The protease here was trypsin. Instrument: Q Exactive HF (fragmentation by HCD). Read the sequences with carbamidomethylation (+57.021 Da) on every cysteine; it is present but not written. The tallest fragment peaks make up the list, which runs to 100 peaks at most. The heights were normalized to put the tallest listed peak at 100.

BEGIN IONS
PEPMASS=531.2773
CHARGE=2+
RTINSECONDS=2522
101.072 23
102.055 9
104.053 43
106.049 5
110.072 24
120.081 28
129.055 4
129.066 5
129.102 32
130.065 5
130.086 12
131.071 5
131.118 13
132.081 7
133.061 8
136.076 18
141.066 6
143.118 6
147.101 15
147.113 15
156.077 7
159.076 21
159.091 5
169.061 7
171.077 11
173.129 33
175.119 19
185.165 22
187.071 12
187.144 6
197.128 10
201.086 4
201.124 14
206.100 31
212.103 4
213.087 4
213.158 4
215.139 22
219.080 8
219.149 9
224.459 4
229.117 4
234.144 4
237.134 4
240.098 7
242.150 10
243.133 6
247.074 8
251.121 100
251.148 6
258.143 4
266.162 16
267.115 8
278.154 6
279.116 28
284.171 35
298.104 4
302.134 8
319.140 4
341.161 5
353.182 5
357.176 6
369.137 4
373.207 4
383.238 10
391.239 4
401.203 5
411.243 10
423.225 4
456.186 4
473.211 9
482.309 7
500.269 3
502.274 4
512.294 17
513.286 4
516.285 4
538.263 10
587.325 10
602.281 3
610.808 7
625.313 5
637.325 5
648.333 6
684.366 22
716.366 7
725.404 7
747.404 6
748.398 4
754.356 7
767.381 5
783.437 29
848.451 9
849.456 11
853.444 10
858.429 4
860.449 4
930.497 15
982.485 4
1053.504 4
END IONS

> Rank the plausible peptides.
1) MFVSDVVHK - 0.99

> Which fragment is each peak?
* 251.121 = a2
* 104.053 = immonium M
* 284.171 = y2
* 129.102 = y1-H2O
* 783.437 = y7
* 120.081 = immonium F
* 279.116 = b2
* 110.072 = immonium H
* 684.366 = y6
* 266.162 = y2-H2O
* 147.113 = y1
* 930.497 = y8
* 130.086 = y1-NH3
* 383.238 = y3
* 302.134 = int VSD
* 482.309 = y4
* 401.203 = int VSDV

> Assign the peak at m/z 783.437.
m/z 783.437 represents y7, namely the last 7 residues (VSDVVHK), charge 1+.